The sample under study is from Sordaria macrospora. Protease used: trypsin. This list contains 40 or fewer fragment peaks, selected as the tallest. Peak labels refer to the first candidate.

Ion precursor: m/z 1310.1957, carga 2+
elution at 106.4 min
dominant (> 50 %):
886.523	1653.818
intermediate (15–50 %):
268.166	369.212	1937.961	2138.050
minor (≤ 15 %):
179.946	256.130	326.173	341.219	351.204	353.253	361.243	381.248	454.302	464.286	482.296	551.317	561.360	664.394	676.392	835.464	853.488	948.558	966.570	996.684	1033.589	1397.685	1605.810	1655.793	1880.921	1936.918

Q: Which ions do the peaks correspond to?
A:
y3	361.243
y5	561.360
y6	676.392
y8	886.523
y9	1033.589
y14	1653.818
y17	1880.921
y18	1937.961
b3	256.130
b4	369.212
b5	482.296
b11	966.570
b4-H2O	351.204
b5-H2O	464.286
b6-H2O	551.317
b7-H2O	664.394
b10-H2O	835.464
b11-H2O	948.558
a4	341.219
a5	454.302
PGL internal	268.166
PID internal	326.173
PGLI internal	381.248

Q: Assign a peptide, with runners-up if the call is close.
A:
1. TPGLISLGGGLPC(cam)AEYFPIDSITLK (almost certain, 99%)

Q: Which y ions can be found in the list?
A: y3, y5, y6, y8, y9, y14, y17 and y18.

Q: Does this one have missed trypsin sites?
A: None were missed.

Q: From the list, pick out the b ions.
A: b3, b4, b5 and b11.